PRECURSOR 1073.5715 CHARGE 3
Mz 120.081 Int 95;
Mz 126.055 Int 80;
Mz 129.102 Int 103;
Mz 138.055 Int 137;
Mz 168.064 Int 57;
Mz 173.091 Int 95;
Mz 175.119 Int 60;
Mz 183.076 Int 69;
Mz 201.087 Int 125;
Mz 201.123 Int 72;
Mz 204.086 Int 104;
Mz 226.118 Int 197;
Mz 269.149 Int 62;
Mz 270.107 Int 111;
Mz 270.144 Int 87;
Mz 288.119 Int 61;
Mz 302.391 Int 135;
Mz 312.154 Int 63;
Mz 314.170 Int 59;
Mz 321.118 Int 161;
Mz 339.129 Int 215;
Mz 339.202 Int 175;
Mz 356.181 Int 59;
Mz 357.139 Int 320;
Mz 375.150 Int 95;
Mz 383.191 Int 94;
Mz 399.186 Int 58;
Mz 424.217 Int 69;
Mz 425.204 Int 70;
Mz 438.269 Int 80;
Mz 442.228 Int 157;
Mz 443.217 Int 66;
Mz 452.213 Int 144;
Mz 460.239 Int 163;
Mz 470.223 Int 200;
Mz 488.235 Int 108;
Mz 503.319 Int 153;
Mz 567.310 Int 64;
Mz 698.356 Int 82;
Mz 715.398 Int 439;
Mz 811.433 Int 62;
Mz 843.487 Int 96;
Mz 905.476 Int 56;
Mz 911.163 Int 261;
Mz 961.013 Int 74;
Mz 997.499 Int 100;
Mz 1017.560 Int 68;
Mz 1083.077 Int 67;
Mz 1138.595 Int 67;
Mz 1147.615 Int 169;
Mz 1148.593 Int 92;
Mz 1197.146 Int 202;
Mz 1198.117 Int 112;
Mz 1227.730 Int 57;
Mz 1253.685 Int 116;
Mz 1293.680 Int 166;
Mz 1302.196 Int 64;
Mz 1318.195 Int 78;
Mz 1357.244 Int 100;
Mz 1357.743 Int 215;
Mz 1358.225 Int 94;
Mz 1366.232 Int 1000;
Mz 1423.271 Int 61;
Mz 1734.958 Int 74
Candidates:
1. EASSLPQLVEMIADHQIETGLLKPDLKDK (prob. 99%)
Formula: C141H236N36O47S; Backbone bonds with an ion: 15 of 28; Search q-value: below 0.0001; Stretches of unproven order: E1-A2, P6-Q7, A13-D14, H15-E18, T19-L22, P24-D25, L26-K29
Annotation:
Mz 120.081 Int 95 unknown;
Mz 126.055 Int 80 unknown;
Mz 129.102 Int 103 y1-H2O;
Mz 138.055 Int 137 unknown;
Mz 168.064 Int 57 unknown;
Mz 173.091 Int 95 a2;
Mz 175.119 Int 60 unknown;
Mz 183.076 Int 69 b2-H2O;
Mz 201.087 Int 125 b2;
Mz 201.123 Int 72 int SL;
Mz 204.086 Int 104 unknown;
Mz 226.118 Int 197 int PQ;
Mz 269.149 Int 62 unknown;
Mz 270.107 Int 111 b3-H2O;
Mz 270.144 Int 87 unknown;
Mz 288.119 Int 61 b3;
Mz 302.391 Int 135 unknown;
Mz 312.154 Int 63 unknown;
Mz 314.170 Int 59 unknown;
Mz 321.118 Int 161 unknown;
Mz 339.129 Int 215 unknown;
Mz 339.202 Int 175 int LPQ;
Mz 356.181 Int 59 unknown;
Mz 357.139 Int 320 b4-H2O;
Mz 375.150 Int 95 b4;
Mz 383.191 Int 94 unknown;
Mz 399.186 Int 58 unknown;
Mz 424.217 Int 69 unknown;
Mz 425.204 Int 70 unknown;
Mz 438.269 Int 80 int PQLV;
Mz 442.228 Int 157 unknown;
Mz 443.217 Int 66 unknown;
Mz 452.213 Int 144 unknown;
Mz 460.239 Int 163 a5;
Mz 470.223 Int 200 b5-H2O;
Mz 488.235 Int 108 b5;
Mz 503.319 Int 153 y4;
Mz 567.310 Int 64 int PQLVE;
Mz 698.356 Int 82 y6-NH3;
Mz 715.398 Int 439 y6;
Mz 811.433 Int 62 unknown;
Mz 843.487 Int 96 y7;
Mz 905.476 Int 56 unknown;
Mz 911.163 Int 261 unknown;
Mz 961.013 Int 74 y17^2;
Mz 997.499 Int 100 unknown;
Mz 1017.560 Int 68 y18^2;
Mz 1083.077 Int 67 y19^2;
Mz 1138.595 Int 67 y20-H2O^2;
Mz 1147.615 Int 169 y20^2;
Mz 1148.593 Int 92 unknown;
Mz 1197.146 Int 202 y21^2;
Mz 1198.117 Int 112 unknown;
Mz 1227.730 Int 57 y11;
Mz 1253.685 Int 116 y22^2;
Mz 1293.680 Int 166 unknown;
Mz 1302.196 Int 64 unknown;
Mz 1318.195 Int 78 unknown;
Mz 1357.244 Int 100 y24-H2O^2;
Mz 1357.743 Int 215 y24-NH3^2;
Mz 1358.225 Int 94 y24-NH3^2 iso1;
Mz 1366.232 Int 1000 y24^2;
Mz 1423.271 Int 61 unknown;
Mz 1734.958 Int 74 y15

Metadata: Organisms in this study: Mus musculus and Rattus norvegicus. Proteolysis was carried out with trypsin. The technique used to fragment the peptides was HCD.